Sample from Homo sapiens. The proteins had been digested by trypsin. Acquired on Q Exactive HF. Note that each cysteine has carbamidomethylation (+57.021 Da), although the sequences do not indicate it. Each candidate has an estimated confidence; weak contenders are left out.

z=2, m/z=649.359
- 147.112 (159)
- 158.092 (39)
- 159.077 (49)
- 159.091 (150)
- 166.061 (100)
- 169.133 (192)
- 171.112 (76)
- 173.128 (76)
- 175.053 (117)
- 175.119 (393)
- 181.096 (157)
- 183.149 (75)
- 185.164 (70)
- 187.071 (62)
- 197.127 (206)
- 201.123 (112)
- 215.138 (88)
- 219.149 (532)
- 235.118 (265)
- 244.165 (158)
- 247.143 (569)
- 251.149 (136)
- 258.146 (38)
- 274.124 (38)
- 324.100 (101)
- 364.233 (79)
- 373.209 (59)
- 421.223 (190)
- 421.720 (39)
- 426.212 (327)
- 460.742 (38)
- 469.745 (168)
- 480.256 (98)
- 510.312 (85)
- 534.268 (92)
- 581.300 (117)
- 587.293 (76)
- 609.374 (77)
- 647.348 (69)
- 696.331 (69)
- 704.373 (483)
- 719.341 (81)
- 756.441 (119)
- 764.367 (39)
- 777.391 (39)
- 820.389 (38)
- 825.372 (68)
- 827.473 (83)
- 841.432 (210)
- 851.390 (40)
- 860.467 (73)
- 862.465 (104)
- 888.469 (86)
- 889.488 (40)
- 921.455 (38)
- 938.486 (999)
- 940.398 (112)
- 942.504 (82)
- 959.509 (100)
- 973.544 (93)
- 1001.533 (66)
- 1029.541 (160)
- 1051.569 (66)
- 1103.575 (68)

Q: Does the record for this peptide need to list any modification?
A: No reportable modification.

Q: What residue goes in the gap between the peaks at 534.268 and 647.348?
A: The gap comes to 113.080. The residue that fits is leucine or isoleucine (L/I), residue mass 113.084.

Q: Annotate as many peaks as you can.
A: y1 at 175.119 | y4 at 534.268 | y5 at 647.348 | y6 at 704.373 | y7 at 841.432 | y7 2+ at 421.223 | y8 at 938.486 | y8 2+ at 469.745 | y9 at 1051.569 | b2 at 247.143 | y1-NH3 at 158.092 | y8-NH3 at 921.455 | y8-H2O 2+ at 460.742 | a2 at 219.149 | internal GL at 171.112 | internal PH at 235.118

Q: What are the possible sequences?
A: {"VFIPHGLIMDR": "almost certain, 99%"}